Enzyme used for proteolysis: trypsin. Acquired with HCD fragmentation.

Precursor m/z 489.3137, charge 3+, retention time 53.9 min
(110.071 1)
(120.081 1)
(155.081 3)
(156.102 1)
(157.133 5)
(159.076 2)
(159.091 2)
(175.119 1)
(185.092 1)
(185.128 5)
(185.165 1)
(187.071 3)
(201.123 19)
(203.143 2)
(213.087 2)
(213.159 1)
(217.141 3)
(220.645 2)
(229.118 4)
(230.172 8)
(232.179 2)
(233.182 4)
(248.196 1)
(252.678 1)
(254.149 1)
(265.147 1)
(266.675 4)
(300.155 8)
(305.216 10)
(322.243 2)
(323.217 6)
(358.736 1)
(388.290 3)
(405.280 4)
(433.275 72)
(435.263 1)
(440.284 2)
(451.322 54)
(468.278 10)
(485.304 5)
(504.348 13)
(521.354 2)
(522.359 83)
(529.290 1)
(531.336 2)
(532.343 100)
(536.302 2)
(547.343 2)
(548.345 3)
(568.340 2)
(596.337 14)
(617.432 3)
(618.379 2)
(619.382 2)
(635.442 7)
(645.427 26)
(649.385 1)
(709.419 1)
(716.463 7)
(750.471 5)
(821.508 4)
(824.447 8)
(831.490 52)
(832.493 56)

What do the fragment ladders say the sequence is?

With m/z 489.3137 and charge 3+, the precursor has a neutral mass of 1464.919 Da.

The y ladder begins at 19.018 (water plus a proton) and is read from the C-terminus:
y1 451.322: +432.304 = K(+304.21)
y2 522.359: +71.037 = A
y3 635.442: +113.083 = L/I
y4 750.471: +115.029 = D
y5 821.508: +71.037 = A
How far from the last y ion to MH+? 644.42 = residues left unassigned

Reading the b ions from the N-terminus, with a proton (1.007) as the start:
b1 433.275: +432.268 = Q with the terminal +304.21
b2 532.343: +99.068 = V
b3 645.427: +113.084 = L/I
b4 716.463: +71.036 = A
b5 831.490: +115.027 = D
Final b -> MH+ less water: 616.43 = residues left unassigned

Calculated mass 1464.916 Da; matched peptide [+304.2071]-QVLADIAK[+304.2071]. The ladders do not distinguish L from I.

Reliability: 99%
Peak identities: 157.133 (int(LA-CO)), 159.076 (int(AD-CO)), 185.128 (int(LA)), 185.165 (int(VL-CO)), 187.071 (int(AD)), 201.123 (int(DI-CO)), 213.159 (int(VL)), 229.118 (int(DI)), 300.155 (int(LAD)), 305.216 (intact tag), 405.280 (a1+), 433.275 (b1+), 451.322 (y1+), 504.348 (a2+), 522.359 (y2+), 532.343 (b2+), 617.432 (a3+), 635.442 (y3+), 645.427 (b3+), 716.463 (b4+), 750.471 (y4+), 821.508 (y5+), 831.490 (b5+)